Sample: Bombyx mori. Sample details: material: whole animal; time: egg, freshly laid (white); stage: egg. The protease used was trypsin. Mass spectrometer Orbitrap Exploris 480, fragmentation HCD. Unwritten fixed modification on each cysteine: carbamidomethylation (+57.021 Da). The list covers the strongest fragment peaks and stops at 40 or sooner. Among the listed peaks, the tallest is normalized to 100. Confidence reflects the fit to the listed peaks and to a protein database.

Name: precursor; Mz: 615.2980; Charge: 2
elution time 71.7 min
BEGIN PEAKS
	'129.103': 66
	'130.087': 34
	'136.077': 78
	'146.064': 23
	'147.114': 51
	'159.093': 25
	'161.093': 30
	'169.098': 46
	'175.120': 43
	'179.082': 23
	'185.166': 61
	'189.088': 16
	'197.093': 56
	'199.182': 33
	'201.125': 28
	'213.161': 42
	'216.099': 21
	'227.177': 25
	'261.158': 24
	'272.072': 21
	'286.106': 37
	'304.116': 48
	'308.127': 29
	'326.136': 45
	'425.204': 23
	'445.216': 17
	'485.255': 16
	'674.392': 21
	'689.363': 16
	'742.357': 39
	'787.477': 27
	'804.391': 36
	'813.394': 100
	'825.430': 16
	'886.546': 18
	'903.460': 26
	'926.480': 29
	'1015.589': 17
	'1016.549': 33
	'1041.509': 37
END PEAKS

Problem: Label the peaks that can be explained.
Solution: 175.120 is y(1)+; 485.255 is y(3)+; 742.357 is y(5)+; 813.394 is y(6)+; 926.480 is y(7)+; 1041.509 is y(8)+; 189.088 is b(2)+; 304.116 is b(3)+; 286.106 is b(3)-H2O+; 161.093 is a(2)+; 136.077 is Imm-Y

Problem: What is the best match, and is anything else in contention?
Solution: {"TSDIAQEFYR": "99%"}
Probable co-eluting peptide: VILVDATDVQR (2+, m/z 614.85): 213.161 is b(2)+; 689.363 is y(6)+; 804.391 is y(7)+; 903.460 is y(8)+; 1016.549 is y(9)+